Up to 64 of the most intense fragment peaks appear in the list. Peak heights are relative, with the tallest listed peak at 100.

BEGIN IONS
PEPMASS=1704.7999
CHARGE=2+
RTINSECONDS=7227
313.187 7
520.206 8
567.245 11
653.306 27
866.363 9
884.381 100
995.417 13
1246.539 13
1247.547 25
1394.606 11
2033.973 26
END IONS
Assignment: QIAWNGLGYEEDPAGSLTLFSFQPGYSDSMK - low
Ions assigned: b3+ (313.187), internal-PGYSD (520.206), y5+ (567.245), b6-NH3+ (653.306), y8-H2O+ (866.363), y8+ (884.381), y9-NH3+ (995.417), y11+ (1246.539)

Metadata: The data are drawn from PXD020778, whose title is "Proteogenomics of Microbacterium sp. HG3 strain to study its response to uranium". The sample comes from Microbacterium sp. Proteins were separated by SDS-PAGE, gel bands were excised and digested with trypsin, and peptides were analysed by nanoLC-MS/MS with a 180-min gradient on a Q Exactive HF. Sample details: strain: HG3. Proteolysis was carried out with trypsin. Acquired on Q Exactive HF.